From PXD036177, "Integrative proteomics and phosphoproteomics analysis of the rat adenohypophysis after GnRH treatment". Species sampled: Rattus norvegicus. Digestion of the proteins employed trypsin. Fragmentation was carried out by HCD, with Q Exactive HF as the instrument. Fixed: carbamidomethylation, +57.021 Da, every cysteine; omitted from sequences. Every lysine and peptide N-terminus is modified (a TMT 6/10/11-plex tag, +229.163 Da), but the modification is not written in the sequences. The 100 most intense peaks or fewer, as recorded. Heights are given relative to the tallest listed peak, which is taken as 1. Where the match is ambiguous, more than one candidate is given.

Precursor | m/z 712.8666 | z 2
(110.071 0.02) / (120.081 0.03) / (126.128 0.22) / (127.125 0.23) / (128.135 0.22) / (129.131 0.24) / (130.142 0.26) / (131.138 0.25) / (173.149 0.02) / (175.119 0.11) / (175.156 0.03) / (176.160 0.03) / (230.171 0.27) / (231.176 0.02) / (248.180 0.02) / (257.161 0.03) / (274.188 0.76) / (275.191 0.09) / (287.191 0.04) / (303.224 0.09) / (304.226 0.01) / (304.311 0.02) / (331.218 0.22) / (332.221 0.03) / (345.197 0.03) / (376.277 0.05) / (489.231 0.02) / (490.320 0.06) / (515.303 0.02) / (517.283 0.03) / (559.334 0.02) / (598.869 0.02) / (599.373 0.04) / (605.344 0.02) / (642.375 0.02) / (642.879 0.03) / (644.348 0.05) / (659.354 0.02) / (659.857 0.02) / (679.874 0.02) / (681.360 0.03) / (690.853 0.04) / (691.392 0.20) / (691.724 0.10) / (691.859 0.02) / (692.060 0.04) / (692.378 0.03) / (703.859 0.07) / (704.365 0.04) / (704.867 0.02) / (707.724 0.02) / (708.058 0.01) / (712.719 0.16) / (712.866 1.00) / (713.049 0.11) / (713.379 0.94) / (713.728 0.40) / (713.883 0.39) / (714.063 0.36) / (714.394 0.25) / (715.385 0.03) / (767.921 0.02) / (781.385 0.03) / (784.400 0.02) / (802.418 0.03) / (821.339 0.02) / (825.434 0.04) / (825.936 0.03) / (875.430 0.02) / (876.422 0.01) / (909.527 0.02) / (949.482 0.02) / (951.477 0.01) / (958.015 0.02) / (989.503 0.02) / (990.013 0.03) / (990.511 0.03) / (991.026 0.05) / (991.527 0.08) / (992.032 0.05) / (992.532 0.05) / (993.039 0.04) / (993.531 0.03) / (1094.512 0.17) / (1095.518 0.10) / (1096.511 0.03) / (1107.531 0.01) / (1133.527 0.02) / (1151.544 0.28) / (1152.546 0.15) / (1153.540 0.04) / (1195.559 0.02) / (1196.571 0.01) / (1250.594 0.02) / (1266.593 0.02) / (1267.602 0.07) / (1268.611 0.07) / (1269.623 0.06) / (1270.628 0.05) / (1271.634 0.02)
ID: TPSEASFSDVR, probability 0.99
Modifications: only the fixed ones
Elemental formula: C58[13C]4H98N15[15N]O22
Error: +2.8 ppm
Explained intensity: 53%
Measured neutral mass: 1423.719 Da
Stretches of unproven order: P2-S3, S8-D9
Peak labels: y1 at 175.12, y2 at 274.19, y7 at 781.39, y10 at 1094.51, b1 at 331.22, b3 at 515.30, b4 at 644.35, b5 at 715.39, b6 at 802.42, b7 at 949.48, b9 at 1151.54, y2-NH3 at 257.16, b6-H2O at 784.40, b9-H2O at 1133.53, a1 at 303.22, precursor-H2O²⁺ at 703.86, precursor²⁺ at 712.87, immonium F at 120.08, whole tag at 230.17, reporter ion at 126.13, reporter ion at 127.13, reporter ion at 128.14, reporter ion at 129.13, reporter ion at 130.14, reporter ion at 131.14, whole tag iso1 at 231.18, y2 iso1 at 275.19, a1 iso1 at 304.23, b1 iso1 at 332.22, precursor-H2O²⁺ iso1 at 704.37, precursor-H2O²⁺ iso2 at 704.87, y10 iso1 at 1095.52, b9 iso1 at 1152.55, b9 iso2 at 1153.54